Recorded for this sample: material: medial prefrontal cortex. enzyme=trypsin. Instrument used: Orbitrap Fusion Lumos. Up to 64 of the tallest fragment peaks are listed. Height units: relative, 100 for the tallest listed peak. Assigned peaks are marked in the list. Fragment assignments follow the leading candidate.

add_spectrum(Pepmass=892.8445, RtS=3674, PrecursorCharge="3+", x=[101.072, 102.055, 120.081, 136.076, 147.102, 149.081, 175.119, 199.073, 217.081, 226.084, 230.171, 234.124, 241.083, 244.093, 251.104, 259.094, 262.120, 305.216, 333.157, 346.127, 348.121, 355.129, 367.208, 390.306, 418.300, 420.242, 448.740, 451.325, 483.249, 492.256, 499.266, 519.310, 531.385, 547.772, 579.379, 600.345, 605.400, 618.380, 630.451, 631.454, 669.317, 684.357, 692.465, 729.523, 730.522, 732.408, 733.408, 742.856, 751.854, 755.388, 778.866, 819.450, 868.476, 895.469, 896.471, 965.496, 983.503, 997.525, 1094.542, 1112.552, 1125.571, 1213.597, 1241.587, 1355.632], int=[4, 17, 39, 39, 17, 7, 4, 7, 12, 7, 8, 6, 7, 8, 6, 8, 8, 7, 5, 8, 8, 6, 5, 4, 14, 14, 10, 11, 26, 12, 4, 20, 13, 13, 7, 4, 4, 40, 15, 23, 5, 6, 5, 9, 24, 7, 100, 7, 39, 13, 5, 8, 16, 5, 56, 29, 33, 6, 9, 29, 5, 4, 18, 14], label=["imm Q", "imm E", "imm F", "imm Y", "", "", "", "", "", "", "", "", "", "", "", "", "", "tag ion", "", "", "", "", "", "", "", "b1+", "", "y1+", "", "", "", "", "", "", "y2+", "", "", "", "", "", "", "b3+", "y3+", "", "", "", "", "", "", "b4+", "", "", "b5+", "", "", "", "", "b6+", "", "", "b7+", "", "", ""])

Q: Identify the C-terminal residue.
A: That is lysine (K).

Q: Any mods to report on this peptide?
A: Yes, specifically a TMTpro tag on the N-terminus and a TMTpro tag on K18.

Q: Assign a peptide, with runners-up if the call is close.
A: [TMTpro]-DTYALEQSLTFVQALIQK[TMTpro]
Est. probability: 99%
Alternatives: none

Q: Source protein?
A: Metabotropic glutamate receptor 7 (Grm7, Q68ED2), residues 112 to 129.

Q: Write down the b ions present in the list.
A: b1, b3, b4, b5, b6 and b7.

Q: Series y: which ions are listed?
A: y1, y2 and y3.

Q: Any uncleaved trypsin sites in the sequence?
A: None.